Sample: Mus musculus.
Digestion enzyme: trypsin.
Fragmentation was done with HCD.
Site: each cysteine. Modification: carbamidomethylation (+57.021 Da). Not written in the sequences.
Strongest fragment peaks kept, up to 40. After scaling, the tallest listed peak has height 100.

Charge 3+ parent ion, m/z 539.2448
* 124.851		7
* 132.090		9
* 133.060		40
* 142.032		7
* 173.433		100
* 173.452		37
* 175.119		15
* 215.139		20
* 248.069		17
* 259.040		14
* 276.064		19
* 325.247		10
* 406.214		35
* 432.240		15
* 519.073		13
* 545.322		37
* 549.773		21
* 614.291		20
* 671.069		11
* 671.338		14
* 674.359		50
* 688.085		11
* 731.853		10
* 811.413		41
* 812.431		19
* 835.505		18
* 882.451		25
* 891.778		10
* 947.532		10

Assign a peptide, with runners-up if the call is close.
DCLEDTAHELWAR
Confidence: secure

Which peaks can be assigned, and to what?
* 674.359 = y5
* 811.413 = y6
* 545.322 = y4
* 406.214 = y6++
* 882.451 = y7
* 549.773 = y9++
* 614.291 = y10++
* 276.064 = b2
* 248.069 = a2
* 175.119 = y1
* 432.240 = y3

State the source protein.
Protein moonraker (Kiaa0753, Q6A000), residues 732 to 744; number of other genes with the same peptide: 1.

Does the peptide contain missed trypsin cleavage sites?
No missed cleavages.

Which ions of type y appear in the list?
y1, y3, y4, y5, y6, y7, y9 and y10.

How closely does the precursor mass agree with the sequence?
Error +1.8 ppm vs. calculated m/z 539.2438.